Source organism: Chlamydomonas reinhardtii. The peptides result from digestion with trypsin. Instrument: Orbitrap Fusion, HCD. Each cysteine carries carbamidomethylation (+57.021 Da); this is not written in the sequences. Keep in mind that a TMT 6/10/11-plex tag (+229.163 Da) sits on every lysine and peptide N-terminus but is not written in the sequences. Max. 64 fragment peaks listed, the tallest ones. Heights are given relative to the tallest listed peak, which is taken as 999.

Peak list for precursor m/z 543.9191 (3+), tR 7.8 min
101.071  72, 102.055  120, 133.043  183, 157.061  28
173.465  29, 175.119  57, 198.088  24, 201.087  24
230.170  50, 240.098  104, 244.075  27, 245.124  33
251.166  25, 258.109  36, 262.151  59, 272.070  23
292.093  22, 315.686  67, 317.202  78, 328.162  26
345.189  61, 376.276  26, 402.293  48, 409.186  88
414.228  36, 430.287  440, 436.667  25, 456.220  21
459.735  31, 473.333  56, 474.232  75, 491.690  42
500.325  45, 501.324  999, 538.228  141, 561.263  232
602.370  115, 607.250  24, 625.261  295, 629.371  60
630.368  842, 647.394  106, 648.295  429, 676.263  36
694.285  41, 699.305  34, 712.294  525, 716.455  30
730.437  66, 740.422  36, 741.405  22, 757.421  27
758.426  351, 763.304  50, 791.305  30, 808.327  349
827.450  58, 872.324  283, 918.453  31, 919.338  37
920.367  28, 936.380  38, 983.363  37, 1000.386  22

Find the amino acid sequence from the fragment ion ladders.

A neutral mass of 1628.735 Da follows from the precursor at m/z 543.9191 with charge 3+.

y ladder (C-terminus first), start = water + proton (19.018):
y1 175.119: +156.101 = R
y2 262.151: +87.032 = S
y3 409.186: +147.035 = M(+15.99)
y4 538.228: +129.042 = E
y5 625.261: +87.033 = S
y6 712.294: +87.033 = S
y7 872.324: +160.030 = C(+57.02)
y8 1000.386: +128.062 = Q
Step from the last y ion to MH+: 629.36 = a stretch of undetermined residues

b ions, from the N-terminus, starting at a proton (1.007):
b1 317.202: +316.195 = S with the terminal +229.16
b2 430.287: +113.085 = L/I
b3 501.324: +71.037 = A
b4 630.368: +129.044 = E
b5 758.426: +128.058 = Q
b6 918.453: +160.027 = C(+57.02)

Peptide: SLAEQCSSEM(ox)SR | calculated mass: 1628.734 Da. These steps cannot tell L from I.

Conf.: very strong
Labelled peaks:
101.071	imm. Q
102.055	imm. E
133.043	imm. C(cam)
175.119	y1
201.087	AE internal
230.170	whole tag
240.098	EQ-H2O internal
245.124	y2-NH3
258.109	EQ internal
262.151	y2
317.202	b1
345.189	y3-CH4SO
402.293	a2
409.186	y3
430.287	b2
436.667	y7++
473.333	a3
474.232	y4-CH4SO
491.690	y8-H2O++
501.324	b3
538.228	y4
561.263	y5-CH4SO
602.370	a4
607.250	y5-H2O
625.261	y5
630.368	b4
648.295	y6-CH4SO
694.285	y6-H2O
712.294	y6
740.422	b5-H2O
741.405	b5-NH3
758.426	b5
808.327	y7-CH4SO
872.324	y7
918.453	b6
936.380	y8-CH4SO
983.363	y8-NH3
1000.386	y8